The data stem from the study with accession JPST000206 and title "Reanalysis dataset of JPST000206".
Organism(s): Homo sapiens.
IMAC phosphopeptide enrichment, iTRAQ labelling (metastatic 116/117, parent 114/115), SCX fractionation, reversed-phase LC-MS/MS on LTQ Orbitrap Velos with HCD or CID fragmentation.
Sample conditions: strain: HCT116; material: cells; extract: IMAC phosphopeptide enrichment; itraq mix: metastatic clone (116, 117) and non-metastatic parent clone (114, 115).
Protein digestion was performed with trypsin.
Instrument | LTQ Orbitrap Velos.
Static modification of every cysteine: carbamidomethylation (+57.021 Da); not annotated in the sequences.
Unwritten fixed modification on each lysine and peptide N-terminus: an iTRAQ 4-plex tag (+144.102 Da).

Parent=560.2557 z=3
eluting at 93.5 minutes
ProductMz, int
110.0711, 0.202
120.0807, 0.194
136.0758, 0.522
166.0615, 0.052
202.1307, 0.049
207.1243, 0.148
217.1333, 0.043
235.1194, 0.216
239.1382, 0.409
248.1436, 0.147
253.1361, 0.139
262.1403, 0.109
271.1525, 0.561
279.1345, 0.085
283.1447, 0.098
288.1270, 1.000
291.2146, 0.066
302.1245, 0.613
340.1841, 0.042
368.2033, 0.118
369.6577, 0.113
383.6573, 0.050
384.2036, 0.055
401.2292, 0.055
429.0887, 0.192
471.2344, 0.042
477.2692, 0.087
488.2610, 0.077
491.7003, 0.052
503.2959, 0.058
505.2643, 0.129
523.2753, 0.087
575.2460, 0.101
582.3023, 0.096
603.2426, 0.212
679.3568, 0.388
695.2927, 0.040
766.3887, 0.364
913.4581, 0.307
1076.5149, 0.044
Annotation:
mz,ion
110.0711,immonium H
120.0807,immonium F
136.0758,immonium Y
202.1307,b1
207.1243,PH-CO internal
235.1194,PH internal
253.1361,b4-H3PO4²⁺
271.1525,b2-H3PO4
279.1345,y2
283.1447,y4-NH3²⁺
302.1245,b4²⁺
340.1841,y5²⁺
368.2033,b3-H3PO4
383.6573,b5²⁺
401.2292,PFR internal
488.2610,SPFR internal
491.7003,b7-H2O²⁺
505.2643,b4-H3PO4
575.2460,a4
582.3023,y4
603.2426,b4
679.3568,y5
766.3887,y6
913.4581,y7
1076.5149,y8
Candidate: GS[Phospho]PHYFSPFRPY
Conf.: 99%
Monoisotopic mass: 1677.7463 Da; Share of listed intensity explained: 66%; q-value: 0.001; Residues the ladder does not order: S2-H4, F9-R10, P11-Y12